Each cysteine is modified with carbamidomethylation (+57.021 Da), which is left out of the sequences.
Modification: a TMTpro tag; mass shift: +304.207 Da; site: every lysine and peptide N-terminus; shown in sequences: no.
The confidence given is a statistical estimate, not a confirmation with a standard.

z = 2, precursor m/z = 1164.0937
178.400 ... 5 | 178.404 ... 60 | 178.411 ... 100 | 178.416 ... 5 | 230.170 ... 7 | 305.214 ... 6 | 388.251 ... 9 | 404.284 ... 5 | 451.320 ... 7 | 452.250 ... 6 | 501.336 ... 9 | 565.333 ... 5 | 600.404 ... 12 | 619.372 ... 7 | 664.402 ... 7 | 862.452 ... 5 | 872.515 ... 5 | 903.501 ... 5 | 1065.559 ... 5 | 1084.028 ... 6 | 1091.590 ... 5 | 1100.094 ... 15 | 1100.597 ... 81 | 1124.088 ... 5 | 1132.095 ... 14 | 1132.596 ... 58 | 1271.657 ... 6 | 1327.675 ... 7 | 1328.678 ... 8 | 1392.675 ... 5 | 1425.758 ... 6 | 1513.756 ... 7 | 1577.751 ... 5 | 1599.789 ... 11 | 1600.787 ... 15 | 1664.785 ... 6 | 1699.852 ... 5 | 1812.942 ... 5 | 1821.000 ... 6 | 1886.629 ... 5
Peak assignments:
m/z 862.452: y8
m/z 452.250: b1
m/z 565.333: b2
m/z 664.402: b3
m/z 1327.675: y13-CH4SO
m/z 1599.789: y16-CH4SO
m/z 501.336: b2-CH4SO
m/z 600.404: b3-CH4SO
m/z 872.515: b6-CH4SO
m/z 1132.095: prec-CH4SO++
m/z 305.214: intact tag
m/z 1328.678: y13-CH4SO isotope
m/z 1600.787: y16-CH4SO isotope
Rank 1: M[Oxidation]LVSGQGPVM[Oxidation]ENAQGLGFR
Estimated probability: 0.60

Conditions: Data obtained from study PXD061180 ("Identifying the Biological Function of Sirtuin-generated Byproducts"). The origin of the sample is Homo sapiens. enzyme=trypsin. Mass spectrometer: Orbitrap Fusion Lumos. Fragmentation method: HCD.